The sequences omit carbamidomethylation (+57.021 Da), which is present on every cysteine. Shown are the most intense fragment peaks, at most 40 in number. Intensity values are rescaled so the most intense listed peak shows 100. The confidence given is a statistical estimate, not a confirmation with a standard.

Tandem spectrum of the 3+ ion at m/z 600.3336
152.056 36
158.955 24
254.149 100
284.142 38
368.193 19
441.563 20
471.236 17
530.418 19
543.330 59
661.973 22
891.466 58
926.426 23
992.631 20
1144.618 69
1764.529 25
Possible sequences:
* GTIIGVNPGVGYQPWLK (confidence 60%)
Peak annotations: 543.330 -> y4; 891.466 -> y7; 1144.618 -> y10; 254.149 -> b3-H2O; 284.142 -> internal-PW; 368.193 -> internal-GVNP

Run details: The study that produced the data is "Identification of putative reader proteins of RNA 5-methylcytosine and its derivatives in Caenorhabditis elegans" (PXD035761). organism=Caenorhabditis elegans. The digesting enzyme was trypsin. The mass spectrometer was Q Exactive. Fragment m/z values are singly charged equivalents where a charge could be assigned, and as recorded otherwise.